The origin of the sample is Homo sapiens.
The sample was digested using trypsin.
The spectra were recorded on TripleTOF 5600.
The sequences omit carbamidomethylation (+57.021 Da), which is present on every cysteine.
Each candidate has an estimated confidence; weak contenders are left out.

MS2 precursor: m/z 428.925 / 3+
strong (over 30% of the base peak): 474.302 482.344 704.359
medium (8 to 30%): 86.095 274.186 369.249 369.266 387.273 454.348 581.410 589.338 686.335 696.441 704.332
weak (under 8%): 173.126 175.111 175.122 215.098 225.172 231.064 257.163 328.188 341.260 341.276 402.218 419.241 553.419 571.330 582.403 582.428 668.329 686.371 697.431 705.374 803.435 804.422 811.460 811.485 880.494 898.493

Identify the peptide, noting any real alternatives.
RIVLVDDSIVR
How sure: 0.99

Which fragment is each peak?
imm. L/I at 86.095; y1 at 175.122; int(DD) at 231.064; y2-NH3 at 257.163; y2 at 274.186; int(LVD) at 328.188; a3 at 341.260; b3 at 369.266; y3 at 387.273; y7²⁺ at 402.218; a4 at 454.348; y4 at 474.302; b4 at 482.344; a5 at 553.419; y5-H2O at 571.330; b5 at 581.410; y5 at 589.338; y6-H2O at 686.335; b6 at 696.441; y6 at 704.359; y7 at 803.435; b7 at 811.460; b8-H2O at 880.494; b8 at 898.493

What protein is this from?
Amidophosphoribosyltransferase (PPAT, Q06203), residues 384 to 394.

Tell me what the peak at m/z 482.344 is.
m/z 482.344: b4, the first 4 residues (RIVL), charge 1+.

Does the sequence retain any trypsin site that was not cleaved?
Yes, 1; the enzyme did not cut after R1.

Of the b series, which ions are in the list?
b3, b4, b5, b6, b7 and b8.